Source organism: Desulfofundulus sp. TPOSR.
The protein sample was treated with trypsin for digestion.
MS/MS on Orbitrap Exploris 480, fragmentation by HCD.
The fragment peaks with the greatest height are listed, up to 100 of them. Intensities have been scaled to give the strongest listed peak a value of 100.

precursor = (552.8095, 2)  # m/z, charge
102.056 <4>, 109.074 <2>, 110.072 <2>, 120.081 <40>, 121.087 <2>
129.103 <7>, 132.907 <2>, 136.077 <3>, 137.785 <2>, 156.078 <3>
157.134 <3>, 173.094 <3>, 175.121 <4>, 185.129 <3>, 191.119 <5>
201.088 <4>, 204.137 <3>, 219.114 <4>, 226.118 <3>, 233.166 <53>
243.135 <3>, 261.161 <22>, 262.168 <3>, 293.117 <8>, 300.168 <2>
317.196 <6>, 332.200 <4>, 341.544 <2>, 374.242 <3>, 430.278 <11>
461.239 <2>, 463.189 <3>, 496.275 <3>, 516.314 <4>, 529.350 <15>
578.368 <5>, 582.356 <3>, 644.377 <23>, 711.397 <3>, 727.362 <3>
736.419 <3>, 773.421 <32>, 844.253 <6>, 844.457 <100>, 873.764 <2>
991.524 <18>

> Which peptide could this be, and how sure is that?
1) LFAEDVLAAR (almost certain, 99%)

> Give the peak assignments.
102.056 imm(E)
120.081 imm(F)
157.134 internal LA-CO
173.094 internal AE-CO
175.121 y_1
185.129 internal LA
191.119 internal FA-CO
201.088 internal AE
219.114 internal FA
233.166 a_2
261.161 b_2
300.168 y_3-NH3
317.196 y_3
332.200 b_3
430.278 y_4
461.239 b_4
463.189 internal FAED
496.275 y_9 2+
529.350 y_5
644.377 y_6
773.421 y_7
844.457 y_8
991.524 y_9

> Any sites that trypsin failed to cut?
No, none.